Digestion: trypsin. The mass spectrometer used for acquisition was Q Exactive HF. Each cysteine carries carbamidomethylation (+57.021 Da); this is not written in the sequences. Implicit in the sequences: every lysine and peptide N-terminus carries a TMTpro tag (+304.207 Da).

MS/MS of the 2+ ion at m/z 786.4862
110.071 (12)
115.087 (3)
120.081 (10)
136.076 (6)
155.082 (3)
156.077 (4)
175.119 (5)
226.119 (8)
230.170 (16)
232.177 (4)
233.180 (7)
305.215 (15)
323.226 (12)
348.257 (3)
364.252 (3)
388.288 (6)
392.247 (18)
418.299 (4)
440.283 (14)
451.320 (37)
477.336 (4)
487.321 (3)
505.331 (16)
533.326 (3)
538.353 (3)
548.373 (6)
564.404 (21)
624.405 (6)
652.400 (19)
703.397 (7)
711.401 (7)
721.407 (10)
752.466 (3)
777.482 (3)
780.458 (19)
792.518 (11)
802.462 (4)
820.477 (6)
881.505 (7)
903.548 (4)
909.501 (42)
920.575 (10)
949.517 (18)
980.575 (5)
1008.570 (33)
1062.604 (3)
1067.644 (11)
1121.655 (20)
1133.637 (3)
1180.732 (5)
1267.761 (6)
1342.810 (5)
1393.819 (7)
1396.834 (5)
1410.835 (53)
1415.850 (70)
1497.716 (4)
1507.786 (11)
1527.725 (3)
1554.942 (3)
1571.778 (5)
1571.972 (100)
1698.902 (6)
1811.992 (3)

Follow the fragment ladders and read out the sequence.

The precursor appears at m/z 786.4862 with charge 2+; its neutral mass is 1570.958 Da.

y series, read from the C-terminus, starting from water plus a proton (19.018):
y1 451.320: +432.302 = K(+304.21)
y2 564.404: +113.084 = L/I
y4 792.518: +228.114 = a gap that fits D + L/I, or E + V (order open)
y5 920.575: +128.057 = Q
y6 1067.644: +147.069 = F
y7 1180.732: +113.088 = L/I
The last y ion falls 391.23 short of MH+, which corresponds to S with the terminal +304.21

b ladder, read from the N-terminal end, beginning with a proton (1.007):
b1 392.247: +391.240 = S with the terminal +304.21
b2 505.331: +113.084 = L/I
b3 652.400: +147.069 = F
b4 780.458: +128.058 = Q
b5 909.501: +129.043 = E
b6 1008.570: +99.069 = V
b7 1121.655: +113.085 = L/I
From the final b ion to the whole peptide (MH+ minus water): 432.30 = K(+304.21)

We match the spectrum to SLFQEVLK, calculated mass 1570.958 Da. These steps cannot tell L from I.

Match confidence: 99%
Fragment matches: 120.081 is F immonium, 305.215 is tag ion, 364.252 is a1, 392.247 is b1, 451.320 is y1, 477.336 is a2, 487.321 is b2-18, 505.331 is b2, 564.404 is y2, 624.405 is a3, 652.400 is b3, 752.466 is a4, 777.482 is parent-18^2, 780.458 is b4, 792.518 is y4, 881.505 is a5, 903.548 is y5-17, 909.501 is b5, 920.575 is y5, 980.575 is a6, 1008.570 is b6, 1067.644 is y6, 1121.655 is b7, 1180.732 is y7, 1571.972 is parent